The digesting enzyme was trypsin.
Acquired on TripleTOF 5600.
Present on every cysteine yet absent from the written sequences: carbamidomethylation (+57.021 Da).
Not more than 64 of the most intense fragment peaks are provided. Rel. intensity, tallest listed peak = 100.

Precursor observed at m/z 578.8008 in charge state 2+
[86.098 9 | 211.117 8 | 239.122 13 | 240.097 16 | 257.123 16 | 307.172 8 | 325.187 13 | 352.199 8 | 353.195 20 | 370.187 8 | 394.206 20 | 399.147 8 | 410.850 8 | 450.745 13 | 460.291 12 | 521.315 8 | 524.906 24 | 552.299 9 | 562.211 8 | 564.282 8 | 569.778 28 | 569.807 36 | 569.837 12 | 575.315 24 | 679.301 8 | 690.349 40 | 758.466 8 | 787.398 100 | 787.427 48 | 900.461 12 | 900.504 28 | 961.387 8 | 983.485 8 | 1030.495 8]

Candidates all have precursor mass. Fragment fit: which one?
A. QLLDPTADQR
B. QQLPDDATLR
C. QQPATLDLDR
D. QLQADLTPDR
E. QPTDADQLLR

Answer: B
Matching the b and y ions to the spectrum gives 0 for A, 8 for B, 3 for C, 2 for D and 0 for E.

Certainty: 0.99
What each peak is:
460.291,y4
575.315,y5
690.349,y6
787.398,y7
394.206,y7++
900.461,y8
450.745,y8++
257.123,b2
240.097,b2-NH3
352.199,b3-H2O
564.282,b5-H2O
679.301,b6-H2O
569.807,precursor-H2O++
86.098,imm(L/I)